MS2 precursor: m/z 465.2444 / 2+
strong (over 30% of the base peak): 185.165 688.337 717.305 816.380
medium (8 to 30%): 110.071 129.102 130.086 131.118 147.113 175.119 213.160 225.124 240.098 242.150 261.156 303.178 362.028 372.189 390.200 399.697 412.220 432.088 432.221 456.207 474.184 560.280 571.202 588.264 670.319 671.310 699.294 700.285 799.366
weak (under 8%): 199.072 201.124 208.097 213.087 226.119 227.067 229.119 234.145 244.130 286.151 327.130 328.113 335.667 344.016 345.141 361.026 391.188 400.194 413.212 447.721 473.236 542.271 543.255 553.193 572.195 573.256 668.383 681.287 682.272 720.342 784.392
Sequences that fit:
#1 LQQQEQR: confident
PTMs: none | Calculated mass: 928.4726 Da | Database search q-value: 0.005 | Source protein: Centrosomal protein of 170 kDa (CEP170, Q5SW79) | Residues: 748-754
Peaks accounted for: 688.337 -> y5; 799.366 -> y6-NH3; 303.178 -> y2; 560.280 -> y4; 671.310 -> y5-NH3; 175.119 -> y1; 242.150 -> b2; 399.697 -> y6-H2O++; 225.124 -> b2-NH3; 432.221 -> y3; 400.194 -> y6-NH3++; 335.667 -> y5-H2O++; 286.151 -> y2-NH3; 542.271 -> y4-H2O; 543.255 -> y4-NH3

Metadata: The sample analysed here came from Homo sapiens. Sample details: strain: HEK293T; material: cells; genotype: overexpression of Flag-tagged Amuc_2172; treatment: bait: Flag-Amuc_2172; extract: anti-Flag immunoprecipitation. The digesting enzyme was trypsin. Mass spectrometer Orbitrap Fusion Lumos, fragmentation HCD.